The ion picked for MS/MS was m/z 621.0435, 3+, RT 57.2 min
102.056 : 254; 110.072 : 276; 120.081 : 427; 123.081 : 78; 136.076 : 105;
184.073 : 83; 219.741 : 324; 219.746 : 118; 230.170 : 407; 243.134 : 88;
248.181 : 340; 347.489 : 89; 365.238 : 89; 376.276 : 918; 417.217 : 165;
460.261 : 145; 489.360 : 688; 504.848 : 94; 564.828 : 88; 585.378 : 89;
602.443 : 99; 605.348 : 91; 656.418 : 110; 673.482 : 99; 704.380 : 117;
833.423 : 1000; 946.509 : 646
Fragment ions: 102.06 -> E immonium, 120.08 -> F immonium, 230.17 -> whole tag, 243.13 -> internal EL, 376.28 -> y1, 460.26 -> b2, 489.36 -> y2, 602.44 -> y3, 673.48 -> y4, 704.38 -> b4, 833.42 -> b5, 946.51 -> b6
Candidate peptides:
#1 (tmt)-ETPFELIEALLK(tmt) (confident, 99%)
Molecular formula: C82[13C]8H147N15[15N]2O24 | Theoretical neutral mass: 1860.1014 Da | Explained intensity: 70% | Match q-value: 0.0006 | Protein's organism: Homo sapiens | Precursor neutral mass: 1860.109 Da | Order taken from the database: E1-T2, P3-F4, I7-E8

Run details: Sample source (organism): Homo sapiens. Peptides were produced with trypsin as the protease. Fragmentation = HCD.